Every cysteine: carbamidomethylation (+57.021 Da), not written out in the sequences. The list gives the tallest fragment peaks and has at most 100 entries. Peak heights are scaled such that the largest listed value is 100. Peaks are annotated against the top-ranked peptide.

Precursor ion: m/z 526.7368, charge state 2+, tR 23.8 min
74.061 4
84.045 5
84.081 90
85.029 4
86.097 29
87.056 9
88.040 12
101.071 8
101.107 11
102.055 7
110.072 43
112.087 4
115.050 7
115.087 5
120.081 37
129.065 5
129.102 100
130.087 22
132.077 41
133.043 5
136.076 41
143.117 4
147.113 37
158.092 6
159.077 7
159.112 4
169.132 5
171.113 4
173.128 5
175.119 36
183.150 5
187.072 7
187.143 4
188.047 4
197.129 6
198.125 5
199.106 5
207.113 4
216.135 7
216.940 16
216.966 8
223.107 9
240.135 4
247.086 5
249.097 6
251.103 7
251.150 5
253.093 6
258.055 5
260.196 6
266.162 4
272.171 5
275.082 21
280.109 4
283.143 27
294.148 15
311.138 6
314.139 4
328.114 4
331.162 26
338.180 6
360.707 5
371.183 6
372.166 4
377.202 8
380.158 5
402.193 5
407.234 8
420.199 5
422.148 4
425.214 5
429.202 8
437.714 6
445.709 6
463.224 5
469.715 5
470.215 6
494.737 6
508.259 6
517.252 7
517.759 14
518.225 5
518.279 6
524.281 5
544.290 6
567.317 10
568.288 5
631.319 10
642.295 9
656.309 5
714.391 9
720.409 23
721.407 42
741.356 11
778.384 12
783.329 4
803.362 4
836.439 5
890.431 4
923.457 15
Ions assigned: 147.113 y1 +K, 294.148 y2 +M(+15.99), 407.234 y3 +L, 544.290 y4 +H, 631.319 y5 +S, 778.384 y6 +F, 469.715 y7++ +C, 275.082 b2 +NC, 422.148 b3 +F, 380.158 b6++ +SHL, 129.102 y1-H2O, 130.087 y1-NH3, 714.391 y6-CH4SO, 437.714 y7-CH4SO++, 258.055 b2-NH3, 87.056 a1, 247.086 a2, 494.737 parent-CH4SO++, 518.225 parent-NH3++, 338.180 internal-SHL, 372.166 internal-FSH, 84.081 imm(K-NH3), 86.097 imm(L/I), 101.107 imm(K), 110.072 imm(H), 120.081 imm(F), 133.043 imm(C(cam))
Sequence: NCFSHLM(+15.99)K, 0.99
Modifications: oxidation on M7 | Formula: C44H69N13O13S2 | Calculated mass: 1051.4579 Da | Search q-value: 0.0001 | Protein: Mannose-6-phosphate isomerase (Mpi, Q924M7) | Organism: Mus musculus | Precursor neutral mass: 1051.459 Da | Stretches of unproven order: none

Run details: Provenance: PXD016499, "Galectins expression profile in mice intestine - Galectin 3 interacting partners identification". organism=Mus musculus. Conditions of this sample: strain: C57BL/6; material: jejunum enterocytes. The protease used was trypsin. Fragmentation mode: HCD.